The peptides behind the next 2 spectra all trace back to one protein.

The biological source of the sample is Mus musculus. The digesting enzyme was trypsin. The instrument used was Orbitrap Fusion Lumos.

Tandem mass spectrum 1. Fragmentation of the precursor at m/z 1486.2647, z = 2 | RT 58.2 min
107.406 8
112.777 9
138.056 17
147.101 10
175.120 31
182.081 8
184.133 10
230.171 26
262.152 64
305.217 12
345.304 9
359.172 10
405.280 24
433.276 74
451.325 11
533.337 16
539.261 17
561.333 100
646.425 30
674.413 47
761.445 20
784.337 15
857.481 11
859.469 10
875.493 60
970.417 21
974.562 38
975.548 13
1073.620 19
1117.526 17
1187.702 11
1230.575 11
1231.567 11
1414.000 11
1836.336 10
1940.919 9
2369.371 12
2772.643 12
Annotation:
y1+ +R: 175.120
y2+ +S: 262.152
y4+ +YN: 539.261
y6+ +NM: 784.337
y7+ +W: 970.417
y9+ +LF: 1230.575
b1+ +[+304.2071]-Q: 433.276
b2+ +Q: 561.333
b3+ +I: 674.413
b4+ +S: 761.445
b5+ +N: 875.493
b6+ +V: 974.562
b7+ +V: 1073.620
y3-NH3+: 359.172
b5-H2O+: 857.481
a1+: 405.280
a2+: 533.337
a3+: 646.425
intact tag: 305.217
Top hit: [+304.2071]-QQISNVVNQANLQLFWNMYNSR
Match confidence: very high, 99%

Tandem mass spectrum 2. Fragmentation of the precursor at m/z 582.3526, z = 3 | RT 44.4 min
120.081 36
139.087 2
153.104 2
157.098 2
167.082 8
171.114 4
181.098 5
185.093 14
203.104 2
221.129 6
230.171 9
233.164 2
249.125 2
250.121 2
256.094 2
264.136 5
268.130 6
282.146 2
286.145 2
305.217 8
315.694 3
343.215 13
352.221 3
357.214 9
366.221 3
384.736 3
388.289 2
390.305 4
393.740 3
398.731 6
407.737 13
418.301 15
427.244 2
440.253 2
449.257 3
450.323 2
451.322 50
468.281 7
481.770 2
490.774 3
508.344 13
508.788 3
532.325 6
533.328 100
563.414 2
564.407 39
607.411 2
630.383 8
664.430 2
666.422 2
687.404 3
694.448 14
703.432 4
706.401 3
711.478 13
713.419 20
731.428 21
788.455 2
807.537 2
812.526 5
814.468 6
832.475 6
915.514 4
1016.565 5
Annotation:
y1+ +K[+304.2071]: 451.322
y2+ +L: 564.407
y3+ +F: 711.478
y4+ +T: 812.526
b1+ +[+304.2071]-L: 418.301
b2+ +D: 533.328
b3+ +P: 630.383
b4+ +T: 731.428
b5+ +T: 832.475
y3-NH3+: 694.448
b4-H2O+: 713.419
b5-H2O+: 814.468
b6-H2O+: 915.514
b7-H2O+: 1016.565
a1+: 390.305
a4+: 703.432
internal TT-H2O: 185.093
internal TT: 203.104
internal TF-CO: 221.129
internal TF: 249.125
Imm-F: 120.081
intact tag: 305.217
Top hit: [+304.2071]-LDPTTTTFLK[+304.2071]
Match confidence: very high, 99%

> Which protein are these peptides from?
Protein NDRG4 (Ndrg4, Q8BTG7).

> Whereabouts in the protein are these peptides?
QQISNVVNQANLQLFWNMYNSR (187-208), LDPTTTTFLK (250-259).

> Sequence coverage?
9% of the sequence (32 out of 352 residues).